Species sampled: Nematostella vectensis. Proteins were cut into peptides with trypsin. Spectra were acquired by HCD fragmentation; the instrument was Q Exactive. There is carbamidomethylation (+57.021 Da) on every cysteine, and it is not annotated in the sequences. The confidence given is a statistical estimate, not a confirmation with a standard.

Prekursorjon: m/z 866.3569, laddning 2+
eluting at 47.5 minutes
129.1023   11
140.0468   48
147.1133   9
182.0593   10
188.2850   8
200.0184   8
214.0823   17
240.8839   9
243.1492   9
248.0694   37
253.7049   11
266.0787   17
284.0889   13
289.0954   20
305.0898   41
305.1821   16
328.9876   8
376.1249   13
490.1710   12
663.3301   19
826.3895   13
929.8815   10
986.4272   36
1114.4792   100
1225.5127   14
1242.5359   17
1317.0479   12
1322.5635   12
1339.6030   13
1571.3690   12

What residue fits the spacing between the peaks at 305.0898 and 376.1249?
The interval measures 71.0351 and matches alanine (A), residue mass 71.0371.

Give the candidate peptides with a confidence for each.
SCGANQGACYTEQSAK
Confidence in the match: near certain, 99%

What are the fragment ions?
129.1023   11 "y1-H2O"
140.0468   48 "?"
147.1133   9 "y1"
182.0593   10 "?"
188.2850   8 "?"
200.0184   8 "?"
214.0823   17 "?"
240.8839   9 "?"
243.1492   9 "?"
248.0694   37 "b2"
253.7049   11 "?"
266.0787   17 "?"
284.0889   13 "?"
289.0954   20 "CGA internal"
305.0898   41 "b3"
305.1821   16 "y3"
328.9876   8 "?"
376.1249   13 "b4"
490.1710   12 "b5"
663.3301   19 "y6"
826.3895   13 "y7"
929.8815   10 "?"
986.4272   36 "y8"
1114.4792   100 "y10"
1225.5127   14 "y11-NH3"
1242.5359   17 "y11"
1317.0479   12 "?"
1322.5635   12 "?"
1339.6030   13 "?"
1571.3690   12 "?"